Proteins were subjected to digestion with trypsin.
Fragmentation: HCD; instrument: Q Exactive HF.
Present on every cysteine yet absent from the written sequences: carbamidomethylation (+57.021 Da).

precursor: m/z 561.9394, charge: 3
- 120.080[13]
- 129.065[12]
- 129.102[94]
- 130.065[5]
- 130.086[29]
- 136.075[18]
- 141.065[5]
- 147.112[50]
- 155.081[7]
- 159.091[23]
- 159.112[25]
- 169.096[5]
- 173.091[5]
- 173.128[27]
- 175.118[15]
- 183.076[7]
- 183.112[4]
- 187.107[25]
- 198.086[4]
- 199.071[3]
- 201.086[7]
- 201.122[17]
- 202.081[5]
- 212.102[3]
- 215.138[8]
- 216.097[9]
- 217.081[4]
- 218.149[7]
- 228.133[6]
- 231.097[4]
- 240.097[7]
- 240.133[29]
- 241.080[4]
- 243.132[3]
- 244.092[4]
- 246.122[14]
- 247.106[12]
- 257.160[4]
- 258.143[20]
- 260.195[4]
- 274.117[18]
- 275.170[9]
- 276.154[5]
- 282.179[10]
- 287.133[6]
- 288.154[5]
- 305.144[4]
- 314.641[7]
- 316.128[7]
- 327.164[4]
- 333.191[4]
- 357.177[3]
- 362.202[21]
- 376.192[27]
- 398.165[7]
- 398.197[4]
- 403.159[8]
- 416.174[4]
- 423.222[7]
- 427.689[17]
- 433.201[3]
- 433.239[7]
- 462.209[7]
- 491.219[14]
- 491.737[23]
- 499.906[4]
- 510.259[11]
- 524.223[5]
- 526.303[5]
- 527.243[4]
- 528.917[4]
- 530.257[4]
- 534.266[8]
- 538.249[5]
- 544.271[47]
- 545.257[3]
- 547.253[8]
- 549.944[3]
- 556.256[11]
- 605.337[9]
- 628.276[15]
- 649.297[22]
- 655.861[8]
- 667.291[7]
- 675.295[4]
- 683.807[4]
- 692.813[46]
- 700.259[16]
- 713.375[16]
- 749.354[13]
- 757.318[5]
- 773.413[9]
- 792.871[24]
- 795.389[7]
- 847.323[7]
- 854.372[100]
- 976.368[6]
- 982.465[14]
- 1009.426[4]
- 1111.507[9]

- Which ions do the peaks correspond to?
  175.118 is y1; 376.192 is y4; 491.219 is y5; 628.276 is y6; 314.641 is y6++; 757.318 is y7; 854.372 is y8; 427.689 is y8++; 982.465 is y9; 491.737 is y9++; 1111.507 is y10; 556.256 is y10++; 649.297 is y11++; 692.813 is y12++; 462.209 is y12+++; 749.354 is y13++; 499.906 is y13+++; 792.871 is y14++; 528.917 is y14+++; 187.107 is b2; 547.253 is y10-H2O++; 683.807 is y12-H2O++; 169.096 is b2-H2O; 282.179 is b3-H2O; 159.112 is a2; 202.081 is int(GGS); 288.154 is int(SLS); 403.159 is int(SWE); 159.091 is immonium W

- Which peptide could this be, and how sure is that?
  VSLSWEKPEHDGGSR
Reliability: 0.99